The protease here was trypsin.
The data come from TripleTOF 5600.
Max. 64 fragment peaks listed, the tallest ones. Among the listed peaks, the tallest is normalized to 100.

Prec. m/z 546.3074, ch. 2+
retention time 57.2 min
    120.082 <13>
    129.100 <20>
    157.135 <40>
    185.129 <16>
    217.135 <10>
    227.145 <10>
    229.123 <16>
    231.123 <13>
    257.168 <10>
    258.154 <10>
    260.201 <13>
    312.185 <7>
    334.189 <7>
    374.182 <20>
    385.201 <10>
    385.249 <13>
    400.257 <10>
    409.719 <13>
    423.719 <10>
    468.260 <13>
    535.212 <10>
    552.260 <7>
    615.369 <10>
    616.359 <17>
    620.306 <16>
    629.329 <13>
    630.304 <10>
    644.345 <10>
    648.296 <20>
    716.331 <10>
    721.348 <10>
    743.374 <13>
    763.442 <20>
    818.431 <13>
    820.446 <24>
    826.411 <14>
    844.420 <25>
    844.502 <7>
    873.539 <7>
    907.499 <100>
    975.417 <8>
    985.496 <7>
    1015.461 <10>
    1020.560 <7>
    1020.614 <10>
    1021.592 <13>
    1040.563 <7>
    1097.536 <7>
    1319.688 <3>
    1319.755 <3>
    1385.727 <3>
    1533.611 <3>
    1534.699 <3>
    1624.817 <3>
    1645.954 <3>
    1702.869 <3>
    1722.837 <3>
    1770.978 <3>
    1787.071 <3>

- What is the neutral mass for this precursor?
  Computed: 1090.600 Da. Method: (m/z − 1.00728) × 2.

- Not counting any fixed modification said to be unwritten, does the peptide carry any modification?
  No, none to report.

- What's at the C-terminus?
  That is lysine (K).

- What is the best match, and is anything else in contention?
  AISGFQDLLK
Estimated probability: 99%

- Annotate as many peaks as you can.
  Imm-F 120.082
a2 157.135
b2 185.129
y2 260.201
y5 616.359
y6 763.442
y7 820.446
y8 907.499
y9 1020.560